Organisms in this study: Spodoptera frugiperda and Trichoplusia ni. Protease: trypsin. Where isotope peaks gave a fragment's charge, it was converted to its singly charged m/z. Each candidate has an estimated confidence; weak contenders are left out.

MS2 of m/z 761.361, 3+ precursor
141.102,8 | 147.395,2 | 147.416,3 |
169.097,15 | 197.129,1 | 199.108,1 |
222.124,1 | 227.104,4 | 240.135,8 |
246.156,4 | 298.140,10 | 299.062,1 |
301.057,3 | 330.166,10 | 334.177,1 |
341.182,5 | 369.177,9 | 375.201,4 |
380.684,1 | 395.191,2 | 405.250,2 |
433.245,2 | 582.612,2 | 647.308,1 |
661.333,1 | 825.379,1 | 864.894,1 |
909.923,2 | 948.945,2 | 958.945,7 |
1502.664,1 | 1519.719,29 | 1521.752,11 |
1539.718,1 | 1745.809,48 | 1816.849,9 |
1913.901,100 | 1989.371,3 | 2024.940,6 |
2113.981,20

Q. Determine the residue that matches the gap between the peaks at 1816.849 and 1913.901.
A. Peak-to-peak difference 97.052; matches proline (P), residue mass 97.053.

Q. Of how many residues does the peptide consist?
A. Number of residues: 21.

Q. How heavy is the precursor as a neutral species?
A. Subtract 1.00728 from the m/z and multiply the result by 3: 2281.061 Da.

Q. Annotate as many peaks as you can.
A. 246.156 y2 +AR; 375.201 y3 +E; 647.308 y11^2; 1519.719 y13 +PE; 1745.809 y15 +PE; 1816.849 y16 +A; 1913.901 y17 +P; 2113.981 y19 +AE; 169.097 b2 +AP; 240.135 b3 +A; 369.177 b4 +E; 864.894 y15-NH3^2; 948.945 y17-NH3^2; 2024.940 y18-H2O; 222.124 b3-H2O; 141.102 a2; 341.182 a4; 199.108 EP-CO internal; 227.104 EP internal; 298.140 PAE internal; 395.191 PAEP internal

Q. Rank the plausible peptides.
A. APAEPAPEPELFASDNRDEAR [99%]

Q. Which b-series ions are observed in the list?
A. b2, b3 and b4.

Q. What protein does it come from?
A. Titin-like (LOC113501661, A0A7E5WD45, Trichoplusia ni), residues 780 to 800.